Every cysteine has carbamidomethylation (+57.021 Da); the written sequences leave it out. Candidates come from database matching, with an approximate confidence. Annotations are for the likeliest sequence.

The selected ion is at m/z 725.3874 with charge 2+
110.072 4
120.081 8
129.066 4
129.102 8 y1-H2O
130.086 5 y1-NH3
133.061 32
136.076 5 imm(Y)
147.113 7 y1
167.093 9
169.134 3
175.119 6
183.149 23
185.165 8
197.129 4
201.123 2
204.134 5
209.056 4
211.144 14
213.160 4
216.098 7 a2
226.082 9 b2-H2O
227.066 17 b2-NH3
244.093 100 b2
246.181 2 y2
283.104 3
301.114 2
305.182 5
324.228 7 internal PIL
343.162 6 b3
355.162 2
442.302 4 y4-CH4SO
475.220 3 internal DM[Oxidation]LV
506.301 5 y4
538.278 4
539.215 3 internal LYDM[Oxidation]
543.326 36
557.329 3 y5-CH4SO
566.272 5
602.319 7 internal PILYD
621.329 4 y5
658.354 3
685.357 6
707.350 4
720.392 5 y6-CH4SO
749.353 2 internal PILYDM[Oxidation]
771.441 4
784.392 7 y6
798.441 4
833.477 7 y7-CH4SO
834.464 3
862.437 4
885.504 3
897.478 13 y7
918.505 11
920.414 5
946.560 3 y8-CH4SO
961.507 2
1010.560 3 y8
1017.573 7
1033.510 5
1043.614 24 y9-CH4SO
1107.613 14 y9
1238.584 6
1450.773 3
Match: DQVPILYDM[Oxidation]LVK - firm
PTMs: oxidation on M9 | Calculated mass: 1448.7585 Da | Error: +1.2 ppm

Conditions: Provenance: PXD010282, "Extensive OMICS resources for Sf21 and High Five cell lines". The study's record names Spodoptera frugiperda and Trichoplusia ni. Sample conditions: strain: Sf21; material: cells; extract: tryptic peptides, high pH reversed-phase prefractionated; method: MaxQuant Andromeda peak list, HCD FTMS. The digestion used trypsin. Multiply charged fragments may be listed at their singly charged m/z, since the data were charge-deconvoluted.